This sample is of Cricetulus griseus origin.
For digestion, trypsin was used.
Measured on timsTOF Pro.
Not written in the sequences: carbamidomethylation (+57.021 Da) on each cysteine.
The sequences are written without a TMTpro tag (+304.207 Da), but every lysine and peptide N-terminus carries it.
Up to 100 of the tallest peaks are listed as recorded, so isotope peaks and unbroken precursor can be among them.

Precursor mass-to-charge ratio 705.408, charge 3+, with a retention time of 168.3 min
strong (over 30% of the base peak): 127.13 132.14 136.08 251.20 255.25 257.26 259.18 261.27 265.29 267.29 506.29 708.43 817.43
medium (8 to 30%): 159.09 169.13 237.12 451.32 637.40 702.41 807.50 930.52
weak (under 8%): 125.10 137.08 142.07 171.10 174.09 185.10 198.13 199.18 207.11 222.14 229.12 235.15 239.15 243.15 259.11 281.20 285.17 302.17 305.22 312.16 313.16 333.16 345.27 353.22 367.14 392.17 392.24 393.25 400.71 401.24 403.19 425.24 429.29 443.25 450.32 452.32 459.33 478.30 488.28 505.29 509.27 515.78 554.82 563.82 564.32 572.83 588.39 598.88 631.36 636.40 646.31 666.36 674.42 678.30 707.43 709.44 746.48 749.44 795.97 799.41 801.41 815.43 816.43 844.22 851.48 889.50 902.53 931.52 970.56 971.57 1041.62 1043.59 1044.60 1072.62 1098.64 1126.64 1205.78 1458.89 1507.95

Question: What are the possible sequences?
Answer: SNPVDILTYVAWK
How sure: 99%

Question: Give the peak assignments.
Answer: 451.32 [y1], 637.40 [y2], 708.43 [y3], 807.50 [y4], 970.56 [y5], 392.24 [b1], 506.29 [b2], 702.41 [b4], 817.43 [b5], 930.52 [b6], 1043.59 [b7], 795.97 [y11-H2O++], 488.28 [b2-H2O], 1126.64 [b8-H2O], 478.30 [a2], 674.42 [a4], 902.53 [a6], 312.16 [PVD internal], 425.24 [PVDI internal], 443.25 [DILT internal], 136.08 [Y immonium], 159.09 [W immonium], 127.13 [reporter], 132.14 [reporter], 137.08 [Y immonium iso1], 709.44 [y3 iso1], 931.52 [b6 iso1], 971.57 [y5 iso1], 1044.60 [b7 iso1]

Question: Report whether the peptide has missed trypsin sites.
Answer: There are none.

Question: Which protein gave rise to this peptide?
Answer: L-lactate dehydrogenase (I79_017480, G3I255), residues 166 to 178; it is shared, with other genes numbering 4.

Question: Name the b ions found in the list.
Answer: b1, b2, b4, b5, b6 and b7.